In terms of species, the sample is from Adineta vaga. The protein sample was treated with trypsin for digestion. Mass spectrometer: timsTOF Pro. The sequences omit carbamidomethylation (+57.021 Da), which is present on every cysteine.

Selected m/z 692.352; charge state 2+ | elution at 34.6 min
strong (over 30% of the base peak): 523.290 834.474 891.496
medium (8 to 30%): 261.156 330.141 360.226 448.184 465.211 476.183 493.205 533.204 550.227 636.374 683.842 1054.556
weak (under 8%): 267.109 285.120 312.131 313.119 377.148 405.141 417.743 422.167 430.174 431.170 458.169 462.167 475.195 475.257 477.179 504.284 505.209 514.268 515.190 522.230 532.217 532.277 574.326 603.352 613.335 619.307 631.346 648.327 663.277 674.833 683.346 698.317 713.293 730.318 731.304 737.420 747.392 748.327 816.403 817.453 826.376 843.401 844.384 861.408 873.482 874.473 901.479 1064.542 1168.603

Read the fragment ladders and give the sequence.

Precursor m/z 692.352 at 2+ works out to 1382.689 Da neutral mass.

Reading from the C-terminal end, the y series starts at water plus a proton (19.018):
y2 261.156: +242.138 = a gap (could be E + L/I, or K + N, in either order)
y3 360.226: +99.070 = V
y4 523.290: +163.064 = Y
y5 636.374: +113.084 = L/I
y6 737.420: +101.046 = T
y7 834.474: +97.054 = P
y8 891.496: +57.022 = G
y9 1054.556: +163.060 = Y
y10 1168.603: +114.047 = N
What remains between the final y ion and the whole peptide (MH+)? 215.09 = a gap (could be N + T, or Q + S, in either order)

b-ion ladder, read starting at the N-terminus, from a single proton (1.007):
b 330.141: +329.134 = residues left unassigned
b 493.205: +163.064 = Y
b 550.227: +57.022 = G
b 748.327: +198.100 = a gap (could be P + T, in either order)
b 861.408: +113.081 = L/I

Result: (215.09 Da)NYGPTLYV(242.138 Da), incomplete where a mass is shown. I and L are not distinguished.

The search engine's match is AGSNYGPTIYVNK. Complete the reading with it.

AGS weighs 215.091, for the gap of 215.09.
NK weighs 242.138, for the gap of 242.138.
Its calculated mass is 1382.683 Da, and the precursor gives 1382.689.

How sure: near certain
Marked peaks: 261.156 -> y2, 360.226 -> y3, 523.290 -> y4, 636.374 -> y5, 737.420 -> y6, 834.474 -> y7, 417.743 -> y7++, 891.496 -> y8, 1054.556 -> y9, 1168.603 -> y10, 330.141 -> b4, 493.205 -> b5, 550.227 -> b6, 748.327 -> b8, 861.408 -> b9, 817.453 -> y7-NH3, 873.482 -> y8-H2O, 874.473 -> y8-NH3, 312.131 -> b4-H2O, 313.119 -> b4-NH3, 475.195 -> b5-H2O, 476.183 -> b5-NH3, 532.217 -> b6-H2O, 533.204 -> b6-NH3, 730.318 -> b8-H2O, 731.304 -> b8-NH3, 843.401 -> b9-H2O, 844.384 -> b9-NH3, 465.211 -> a5, 522.230 -> a6, 683.346 -> precursor-H2O++, 683.842 -> precursor-NH3++, 422.167 -> GSNY internal, 475.257 -> PTIY internal, 574.326 -> PTIYV internal